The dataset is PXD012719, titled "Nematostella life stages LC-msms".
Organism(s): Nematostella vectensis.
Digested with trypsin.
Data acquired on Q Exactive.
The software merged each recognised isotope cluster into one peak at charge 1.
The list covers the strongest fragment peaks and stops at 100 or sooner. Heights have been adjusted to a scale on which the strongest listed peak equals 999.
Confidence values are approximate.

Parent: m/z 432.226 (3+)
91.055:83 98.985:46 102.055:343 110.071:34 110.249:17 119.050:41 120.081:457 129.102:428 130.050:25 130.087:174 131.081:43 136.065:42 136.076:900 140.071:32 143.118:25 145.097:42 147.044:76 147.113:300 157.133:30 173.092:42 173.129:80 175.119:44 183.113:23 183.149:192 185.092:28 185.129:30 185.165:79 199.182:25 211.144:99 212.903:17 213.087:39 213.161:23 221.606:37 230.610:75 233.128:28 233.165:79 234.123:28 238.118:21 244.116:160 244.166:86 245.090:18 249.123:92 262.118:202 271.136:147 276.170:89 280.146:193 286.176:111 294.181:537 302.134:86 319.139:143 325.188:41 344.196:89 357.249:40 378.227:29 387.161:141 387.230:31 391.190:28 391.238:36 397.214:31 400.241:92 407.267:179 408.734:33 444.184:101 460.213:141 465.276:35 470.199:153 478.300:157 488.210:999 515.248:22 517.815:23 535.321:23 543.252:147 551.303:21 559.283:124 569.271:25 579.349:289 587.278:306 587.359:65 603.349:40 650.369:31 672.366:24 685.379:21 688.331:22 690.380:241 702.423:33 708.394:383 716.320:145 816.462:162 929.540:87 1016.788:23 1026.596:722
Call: DRDTVETALFK
Probability correct: 99%
Alternatives: none
Mods: none
Chemical formula: C56H91N15O20
Protein: Band 7 domain-containing protein (NEMVEDRAFT_v1g231988, A7RM36)
Organism: Nematostella vectensis
Neutral mass: 1293.656 Da
Peak identities: y1 = 147.113, y2 = 294.181, y3 = 407.267, y4 = 478.300, y5 = 579.349, y6 = 708.394, b3 = 387.161, b4 = 488.210, b5 = 587.278, b6 = 716.320, y1-H2O = 129.102, y1-NH3 = 130.087, y2-H2O = 276.170, y6-H2O = 690.380, b4-H2O = 470.199, b5-H2O = 569.271, a4 = 460.213, a5 = 559.283, internal-TAL = 286.176, internal-ETA = 302.134, imm(E) = 102.055, imm(F) = 120.081